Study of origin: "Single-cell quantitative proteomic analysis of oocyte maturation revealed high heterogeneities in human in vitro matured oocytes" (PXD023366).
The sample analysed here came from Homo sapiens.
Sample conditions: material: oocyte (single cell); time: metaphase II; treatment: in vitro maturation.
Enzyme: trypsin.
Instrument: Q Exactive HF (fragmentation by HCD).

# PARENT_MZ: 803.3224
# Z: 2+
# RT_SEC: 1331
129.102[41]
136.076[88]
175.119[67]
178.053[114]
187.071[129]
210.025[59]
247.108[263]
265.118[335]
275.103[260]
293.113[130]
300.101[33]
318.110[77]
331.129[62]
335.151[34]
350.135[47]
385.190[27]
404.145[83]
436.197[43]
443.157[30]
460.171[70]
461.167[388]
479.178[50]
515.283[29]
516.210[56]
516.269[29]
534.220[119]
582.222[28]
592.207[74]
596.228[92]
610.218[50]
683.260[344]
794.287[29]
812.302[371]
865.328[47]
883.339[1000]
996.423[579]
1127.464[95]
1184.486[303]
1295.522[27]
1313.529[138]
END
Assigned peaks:
| m/z | ion |
|---|---|
| 175.119 | y_1 +R |
| 335.151 | y_2 +C(cam) |
| 436.197 | y_3 +T |
| 596.228 | y_4 +C(cam) |
| 683.260 | y_5 +S |
| 812.302 | y_6 +E |
| 883.339 | y_7 +A |
| 996.423 | y_8 +I |
| 1127.464 | y_9 +M |
| 1184.486 | y_10 +G |
| 1313.529 | y_11 +E |
| 293.113 | b_2 +EY |
| 479.178 | b_4 +EG |
| 610.218 | b_5 +M |
| 794.287 | y_6-H2O |
| 865.328 | y_7-H2O |
| 1295.522 | y_11-H2O |
| 275.103 | b_2-H2O |
| 404.145 | b_3-H2O |
| 461.167 | b_4-H2O |
| 592.207 | b_5-H2O |
| 265.118 | a_2 |
| 582.222 | a_5 |
| 187.071 | internal-EG |
| 300.101 | internal-EGM-H2O |
| 318.110 | internal-EGM |
| 350.135 | internal-YEG |
| 136.076 | immonium Y |
Candidate sequences:
- EYEGMIAESC(cam)TC(cam)R [confident, 99%]
Elemental formula: C63H100N18O25S3
Mass error: +2.1 ppm
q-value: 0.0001
From protein: Bone morphogenetic protein 15 (BMP15, O95972)
Location: 380-392
Protein's organism: Homo sapiens
Measured neutral mass: 1604.630 Da